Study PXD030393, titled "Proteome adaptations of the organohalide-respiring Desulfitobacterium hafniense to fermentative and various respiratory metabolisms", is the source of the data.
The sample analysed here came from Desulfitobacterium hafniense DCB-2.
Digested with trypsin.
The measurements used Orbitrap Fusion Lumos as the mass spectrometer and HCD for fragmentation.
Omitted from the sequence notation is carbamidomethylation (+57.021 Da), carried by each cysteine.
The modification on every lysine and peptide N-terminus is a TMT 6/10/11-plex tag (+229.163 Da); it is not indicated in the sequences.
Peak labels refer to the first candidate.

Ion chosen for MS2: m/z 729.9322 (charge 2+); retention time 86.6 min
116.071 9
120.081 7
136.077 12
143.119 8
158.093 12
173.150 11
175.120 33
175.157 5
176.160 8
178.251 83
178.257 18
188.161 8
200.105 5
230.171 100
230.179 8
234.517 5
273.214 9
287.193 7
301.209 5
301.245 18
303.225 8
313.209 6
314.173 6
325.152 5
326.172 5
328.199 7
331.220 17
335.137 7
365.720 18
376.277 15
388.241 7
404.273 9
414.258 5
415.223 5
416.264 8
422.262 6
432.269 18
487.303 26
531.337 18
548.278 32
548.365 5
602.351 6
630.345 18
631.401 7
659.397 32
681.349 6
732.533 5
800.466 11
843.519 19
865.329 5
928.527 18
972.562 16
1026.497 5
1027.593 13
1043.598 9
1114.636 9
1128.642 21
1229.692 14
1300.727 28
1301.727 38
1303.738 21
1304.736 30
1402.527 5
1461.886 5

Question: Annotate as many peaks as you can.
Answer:
mz,ion
175.12,y_1 +R
416.26,y_4 +AGL
487.30,y_5 +A
800.47,y_8 +ALE
928.53,y_9 +Q
1027.59,y_10 +V
1128.64,y_11 +T
331.22,b_1 +T
432.27,b_2 +T
531.34,b_3 +V
659.40,b_4 +Q
843.52,b_6 +AL
972.56,b_7 +E
1043.60,b_8 +A
1114.64,b_9 +A
158.09,y_1-NH3
328.20,y_3-NH3
414.26,b_2-H2O
303.23,a_1
404.27,a_2
631.40,a_4
200.11,internal-AAG
314.17,internal-ALE
230.17,tag ion

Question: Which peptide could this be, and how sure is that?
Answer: TTVQALEAAGLR
Chance of being right: 0.99
Competing matches: -

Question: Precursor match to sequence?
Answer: The m/z calculates to 729.9275, so the error is +6.4 ppm.